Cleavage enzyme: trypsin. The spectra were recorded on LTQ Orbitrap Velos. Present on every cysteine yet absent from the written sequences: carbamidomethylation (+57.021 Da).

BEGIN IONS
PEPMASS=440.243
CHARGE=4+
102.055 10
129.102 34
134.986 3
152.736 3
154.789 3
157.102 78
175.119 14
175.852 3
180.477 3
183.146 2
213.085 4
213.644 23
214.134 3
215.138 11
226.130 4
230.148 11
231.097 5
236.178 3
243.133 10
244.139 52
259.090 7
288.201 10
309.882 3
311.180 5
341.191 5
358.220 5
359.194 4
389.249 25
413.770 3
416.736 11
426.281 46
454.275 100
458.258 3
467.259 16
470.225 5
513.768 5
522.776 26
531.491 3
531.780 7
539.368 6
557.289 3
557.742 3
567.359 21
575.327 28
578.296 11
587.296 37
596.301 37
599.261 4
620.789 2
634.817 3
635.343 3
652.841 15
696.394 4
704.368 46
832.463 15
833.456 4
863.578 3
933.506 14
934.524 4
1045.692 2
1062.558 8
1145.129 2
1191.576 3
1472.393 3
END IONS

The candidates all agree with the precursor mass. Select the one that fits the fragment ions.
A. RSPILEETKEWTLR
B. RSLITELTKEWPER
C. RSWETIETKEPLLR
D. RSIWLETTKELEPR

RSPILEETKEWTLR, labeled A. For the b and y ions, the match counts are 18 for A, 3 for B, 3 for C and 2 for D.

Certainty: near certain
Labelled peaks: 454.275 [b4], 244.139 [b2], 704.368 [y5], 426.281 [a4], 596.301 [y9(2+)], 587.296 [y9-18(2+)], 575.327 [y4], 522.776 [y8-18(2+)], 389.249 [y3], 567.359 [b5], 467.259 [y7(2+)], 832.463 [y6], 652.841 [y10(2+)], 175.119 [y1], 933.506 [y7], 215.138 [internal TL], 230.148 [internal TK], 416.736 [y6(2+)], 102.055 [Imm-E], 243.133 [internal LE], 288.201 [y2], 1062.558 [y8], 531.780 [y8(2+)], 259.090 [internal EE], 231.097 [internal ET], 341.191 [b3], 226.130 [b2-18], 696.394 [b6], 213.085 [internal ET-18], 458.258 [y7-18(2+)]